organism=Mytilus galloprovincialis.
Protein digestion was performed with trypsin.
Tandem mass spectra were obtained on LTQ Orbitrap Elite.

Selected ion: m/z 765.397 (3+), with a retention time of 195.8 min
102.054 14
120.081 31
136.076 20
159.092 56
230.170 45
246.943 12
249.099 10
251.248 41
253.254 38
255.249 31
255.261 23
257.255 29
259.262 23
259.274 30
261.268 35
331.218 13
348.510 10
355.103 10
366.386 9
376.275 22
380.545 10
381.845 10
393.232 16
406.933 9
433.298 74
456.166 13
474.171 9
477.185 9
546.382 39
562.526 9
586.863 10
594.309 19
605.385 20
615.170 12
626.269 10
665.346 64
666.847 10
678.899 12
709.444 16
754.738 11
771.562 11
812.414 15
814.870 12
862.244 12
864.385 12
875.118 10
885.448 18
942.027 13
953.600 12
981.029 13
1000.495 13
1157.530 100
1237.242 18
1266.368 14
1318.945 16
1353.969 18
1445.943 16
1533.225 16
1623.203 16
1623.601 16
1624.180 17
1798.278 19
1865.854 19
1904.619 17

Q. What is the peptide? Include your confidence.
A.
#1 [TMT6plex]-YSNAFTEDLWEYLGK[TMT6plex] (prob. 99%)

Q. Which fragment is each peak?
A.
  102.054 immonium E
  120.081 immonium F
  136.076 immonium Y
  159.092 immonium W
  230.170 intact tag
  376.275 y1
  393.232 b1
  433.298 y2
  546.382 y3
  594.309 b3
  665.346 b4
  709.444 y4
  812.414 b5
  1157.530 b8

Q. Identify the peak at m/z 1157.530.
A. m/z 1157.530 corresponds to b8, i.e. the first 8 residues (YSNAFTED), charge 1+.

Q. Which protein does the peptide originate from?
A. Aminopeptidase (MGAL_10B019629, A0A8B6D196), residues 497 to 511.

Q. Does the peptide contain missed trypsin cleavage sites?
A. It has none.

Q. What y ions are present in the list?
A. y1, y2, y3 and y4.